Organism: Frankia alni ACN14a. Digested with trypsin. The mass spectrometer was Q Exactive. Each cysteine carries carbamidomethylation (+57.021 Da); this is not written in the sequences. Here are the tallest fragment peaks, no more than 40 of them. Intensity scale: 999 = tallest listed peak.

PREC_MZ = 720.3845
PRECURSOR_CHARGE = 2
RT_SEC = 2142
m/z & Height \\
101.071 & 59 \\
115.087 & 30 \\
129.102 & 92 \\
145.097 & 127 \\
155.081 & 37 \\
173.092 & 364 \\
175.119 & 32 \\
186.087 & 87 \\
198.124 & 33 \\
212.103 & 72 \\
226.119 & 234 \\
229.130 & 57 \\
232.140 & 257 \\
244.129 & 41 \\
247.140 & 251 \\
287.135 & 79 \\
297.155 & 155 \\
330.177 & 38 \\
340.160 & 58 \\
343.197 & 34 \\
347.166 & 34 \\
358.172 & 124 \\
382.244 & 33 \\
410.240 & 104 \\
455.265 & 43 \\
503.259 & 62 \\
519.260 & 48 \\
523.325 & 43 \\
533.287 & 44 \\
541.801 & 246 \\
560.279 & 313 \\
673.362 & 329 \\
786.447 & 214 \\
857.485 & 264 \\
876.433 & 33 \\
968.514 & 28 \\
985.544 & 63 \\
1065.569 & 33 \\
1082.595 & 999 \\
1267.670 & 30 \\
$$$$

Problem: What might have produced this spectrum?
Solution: ATGQPQAIIGGVDGR
Estimated probability: 99%
Also possible: none in contention

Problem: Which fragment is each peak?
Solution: 1082.595 -> y11, 173.092 -> b2, 673.362 -> y7, 560.279 -> y6, 857.485 -> y9, 232.140 -> y2, 541.801 -> y11++, 226.119 -> int QP, 786.447 -> y8, 297.155 -> int PQA, 145.097 -> a2, 358.172 -> b4, 410.240 -> int PQAI, 186.087 -> int GQ, 287.135 -> int TGQ, 212.103 -> b3-H2O, 985.544 -> y10, 503.259 -> y5, 101.071 -> imm(Q), 340.160 -> b4-H2O, 533.287 -> y11-NH3++, 523.325 -> int PQAII, 330.177 -> a4, 155.081 -> b2-H2O, 347.166 -> y3, 198.124 -> int QP-CO, 1065.569 -> y11-NH3, 175.119 -> y1, 1267.670 -> y13, 968.514 -> y10-NH3

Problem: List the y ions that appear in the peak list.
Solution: y1, y2, y3, y5, y6, y7, y8, y9, y10, y11 and y13.